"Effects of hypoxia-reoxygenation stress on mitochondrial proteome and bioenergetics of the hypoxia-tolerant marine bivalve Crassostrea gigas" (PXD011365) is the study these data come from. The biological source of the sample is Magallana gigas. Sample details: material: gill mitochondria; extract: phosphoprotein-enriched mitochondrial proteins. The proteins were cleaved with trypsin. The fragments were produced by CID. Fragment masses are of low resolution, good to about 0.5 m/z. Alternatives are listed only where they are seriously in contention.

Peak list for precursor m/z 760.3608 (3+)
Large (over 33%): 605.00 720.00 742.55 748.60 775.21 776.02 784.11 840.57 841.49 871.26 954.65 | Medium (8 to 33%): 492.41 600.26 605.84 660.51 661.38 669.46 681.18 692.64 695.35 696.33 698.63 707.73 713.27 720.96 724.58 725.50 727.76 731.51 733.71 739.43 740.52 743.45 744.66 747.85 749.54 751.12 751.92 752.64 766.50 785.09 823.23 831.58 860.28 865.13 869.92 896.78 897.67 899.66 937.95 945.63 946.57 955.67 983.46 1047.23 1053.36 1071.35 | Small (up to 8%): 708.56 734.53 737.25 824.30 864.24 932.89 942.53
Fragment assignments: 600.26 is b6; 605.00 is y10 2+; 669.46 is y11 2+; 695.35 is b7-H2O; 713.27 is b7; 720.00 is y12 2+; 784.11 is y13 2+; 840.57 is y14 2+; 942.53 is b9; 954.65 is y16 2+; 983.46 is y8; 1047.23 is y18 2+
Plausible peptides:
1. ADGQDLLQTEPQPHE[+14.0157]LC[+57.0215]GTR (confidence 0.80)
2. ADGQDLLQTEPQPHELC[+57.0215]GTR[+14.0157] (confidence 0.05)
3. anything else (confidence 0.15)
The doubt is over which residue is modified.